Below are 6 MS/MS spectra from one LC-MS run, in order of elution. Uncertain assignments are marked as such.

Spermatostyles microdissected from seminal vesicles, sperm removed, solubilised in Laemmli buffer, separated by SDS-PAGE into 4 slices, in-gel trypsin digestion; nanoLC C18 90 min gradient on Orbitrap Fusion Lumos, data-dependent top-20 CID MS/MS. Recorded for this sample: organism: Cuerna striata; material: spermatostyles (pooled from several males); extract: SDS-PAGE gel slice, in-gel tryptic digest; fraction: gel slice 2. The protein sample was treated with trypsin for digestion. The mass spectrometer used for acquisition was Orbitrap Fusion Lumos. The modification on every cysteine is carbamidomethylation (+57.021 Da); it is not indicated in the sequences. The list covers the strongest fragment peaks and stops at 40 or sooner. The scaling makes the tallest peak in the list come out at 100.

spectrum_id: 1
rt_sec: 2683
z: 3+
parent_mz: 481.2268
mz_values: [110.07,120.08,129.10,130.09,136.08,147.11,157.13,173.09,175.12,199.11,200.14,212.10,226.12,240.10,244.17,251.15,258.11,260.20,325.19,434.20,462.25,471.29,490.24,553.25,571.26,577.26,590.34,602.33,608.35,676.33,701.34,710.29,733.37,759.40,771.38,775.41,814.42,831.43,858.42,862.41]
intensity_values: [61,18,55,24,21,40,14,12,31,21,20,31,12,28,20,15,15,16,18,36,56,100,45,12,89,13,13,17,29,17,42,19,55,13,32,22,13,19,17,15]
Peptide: KPEVQM(ox)VCFCK (confidence 60%)
Neutral mass: 1440.659 Da
Fragment matches: 120.08 imm. F, 129.10 y1-H2O, 130.09 y1-NH3, 147.11 y1

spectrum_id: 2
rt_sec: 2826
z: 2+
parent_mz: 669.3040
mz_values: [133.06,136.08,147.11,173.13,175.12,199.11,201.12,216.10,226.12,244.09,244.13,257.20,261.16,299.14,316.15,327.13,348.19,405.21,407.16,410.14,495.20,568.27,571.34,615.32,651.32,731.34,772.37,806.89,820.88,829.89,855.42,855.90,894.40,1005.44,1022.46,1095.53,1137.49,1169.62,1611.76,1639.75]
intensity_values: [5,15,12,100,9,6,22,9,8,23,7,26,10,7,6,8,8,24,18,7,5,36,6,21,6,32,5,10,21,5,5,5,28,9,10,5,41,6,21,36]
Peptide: TVDQYYYGSNK (confidence 99%)
Modifications: none | Elemental formula: C60H84N14O21 | Calculated mass: 1336.5935 Da | Intensity explained: 66% | Neutral mass: 1336.593 Da | Order taken from the database: T1-V2
Fragment matches: 136.08 imm. Y, 147.11 y1, 173.13 a2, 201.12 b2, 216.10 internal-DQ-CO, 244.09 internal-DQ, 244.13 y2-NH3, 261.16 y2, 299.14 internal-YY-CO, 316.15 b3, 327.13 internal-YY, 348.19 y3, 405.21 y4, 407.16 internal-DQY, 568.27 y5, 731.34 y6, 894.40 y7, 1005.44 y8-NH3, 1022.46 y8, 1137.49 y9

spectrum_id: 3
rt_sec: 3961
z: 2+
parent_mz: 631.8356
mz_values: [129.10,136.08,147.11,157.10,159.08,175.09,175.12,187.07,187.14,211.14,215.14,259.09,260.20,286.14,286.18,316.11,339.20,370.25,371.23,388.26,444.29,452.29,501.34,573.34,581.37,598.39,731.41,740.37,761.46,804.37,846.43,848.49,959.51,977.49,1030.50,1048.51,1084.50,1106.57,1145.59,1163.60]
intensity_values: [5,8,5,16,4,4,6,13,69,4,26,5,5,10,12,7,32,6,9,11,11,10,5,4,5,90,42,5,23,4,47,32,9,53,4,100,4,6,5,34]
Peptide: VGEESYPLQLK (confidence 99%)
Modifications: none | Elemental formula: C57H91N13O19 | Calculated mass: 1261.6554 Da | Intensity explained: 44% | Neutral mass: 1261.657 Da | Order taken from the database: none
Fragment matches: 129.10 a2, 136.08 imm. Y, 147.11 y1, 157.10 b2, 260.20 y2, 286.14 b3, 316.11 internal-GEE, 339.20 internal-PLQ, 370.25 y3-H2O, 371.23 y3-NH3, 388.26 y3, 452.29 internal-PLQL, 501.34 y4, 581.37 y5-NH3, 598.39 y5, 761.46 y6, 848.49 y7, 959.51 y8-H2O, 1106.57 y9, 1145.59 y10-H2O, 1163.60 y10

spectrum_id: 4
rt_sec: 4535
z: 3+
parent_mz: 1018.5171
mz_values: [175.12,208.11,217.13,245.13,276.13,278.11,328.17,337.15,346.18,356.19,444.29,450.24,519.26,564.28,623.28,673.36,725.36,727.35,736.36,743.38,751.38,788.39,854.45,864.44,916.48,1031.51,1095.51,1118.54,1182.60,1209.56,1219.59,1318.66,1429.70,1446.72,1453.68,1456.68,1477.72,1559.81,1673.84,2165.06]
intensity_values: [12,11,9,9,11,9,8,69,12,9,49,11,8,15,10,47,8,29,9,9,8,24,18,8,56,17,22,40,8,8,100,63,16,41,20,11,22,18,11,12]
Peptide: QPQLNYKPFTYNIQLNSDKDSDAVVR (confidence 90%)
Modifications: none | Elemental formula: C135H209N37O44 | Calculated mass: 3052.5254 Da | Intensity explained: 61% | Neutral mass: 3052.529 Da | Order taken from the database: Q1-Y11, L15-D18, K19-D22, A23-V25
Fragment matches: 175.12 y1, 208.11 b2-H2O, 217.13 internal-PF-CO, 245.13 internal-PF, 278.11 internal-NY, 328.17 internal-PFT-H2O, 337.15 b3-NH3, 346.18 internal-PFT, 356.19 internal-QLN, 444.29 y4, 450.24 b4-NH3, 519.26 internal-QLNY, 564.28 b5-NH3, 623.28 internal-PFTYN, 727.35 b6-NH3, 736.36 internal-PFTYNI, 854.45 b7-H2O, 916.48 b15-NH3++, 1318.66 y12, 1429.70 y13-NH3, 1446.72 y13, 1477.72 b12-NH3, 1559.81 y14, 1673.84 y15, 2165.06 b18

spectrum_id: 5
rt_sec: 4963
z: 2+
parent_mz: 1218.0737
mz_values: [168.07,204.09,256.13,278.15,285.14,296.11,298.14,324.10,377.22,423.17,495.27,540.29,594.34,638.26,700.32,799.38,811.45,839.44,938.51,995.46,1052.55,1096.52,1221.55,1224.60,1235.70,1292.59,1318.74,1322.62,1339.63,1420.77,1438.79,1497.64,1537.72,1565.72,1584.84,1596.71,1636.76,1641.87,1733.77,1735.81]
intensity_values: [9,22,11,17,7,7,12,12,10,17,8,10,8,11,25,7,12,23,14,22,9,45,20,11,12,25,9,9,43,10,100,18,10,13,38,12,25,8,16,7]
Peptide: VSSAPIFHVNGDDPEAVCYVMK (confidence 99%)
Modifications: only the fixed ones | Elemental formula: C107H163N27O34S2 | Calculated mass: 2434.1297 Da | Intensity explained: 58% | Neutral mass: 2434.133 Da | Order taken from the database: V1-F7, G11-D12, P14-E15, M21-K22
Fragment matches: 256.13 b3-H2O, 278.15 y2, 285.14 internal-FH, 296.11 internal-CY-CO, 298.14 internal-PEA, 324.10 internal-CY, 377.22 y3, 423.17 internal-VCY, 495.27 internal-PIFH, 540.29 y4, 594.34 internal-PIFHV, 700.32 y5, 799.38 y6, 811.45 a8, 839.44 b8, 938.51 b9, 1052.55 b10, 1096.52 y9, 1224.60 b12, 1322.62 b13-NH3, 1339.63 b13, 1497.64 y13, 1537.72 a15, 1565.72 b15, 1596.71 y14, 1636.76 b16, 1733.77 y15

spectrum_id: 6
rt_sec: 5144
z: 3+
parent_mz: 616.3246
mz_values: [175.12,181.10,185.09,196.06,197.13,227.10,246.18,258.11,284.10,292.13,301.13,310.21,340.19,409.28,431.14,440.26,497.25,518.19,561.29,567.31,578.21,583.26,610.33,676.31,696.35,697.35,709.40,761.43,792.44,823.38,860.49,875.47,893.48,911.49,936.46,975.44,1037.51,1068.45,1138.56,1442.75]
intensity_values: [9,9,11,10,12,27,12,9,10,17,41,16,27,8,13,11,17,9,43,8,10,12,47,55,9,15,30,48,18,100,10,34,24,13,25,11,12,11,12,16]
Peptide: YHPVIVTTLFDGEEVK (confidence 99%)
Modifications: none | Elemental formula: C86H131N19O26 | Calculated mass: 1845.9513 Da | Intensity explained: 60% | Neutral mass: 1845.952 Da | Order taken from the database: Y1-H2, P3-V4, G12-E14, V15-K16
Fragment matches: 197.13 internal-PV, 246.18 y2, 301.13 b2, 310.21 internal-PVI, 409.28 internal-PVIV, 431.14 internal-DGEE, 497.25 b4, 561.29 y5, 610.33 b5, 676.31 y6, 709.40 b6, 792.44 b7-H2O, 823.38 y7, 893.48 b8-H2O, 911.49 b8, 936.46 y8, 1037.51 y9, 1138.56 y10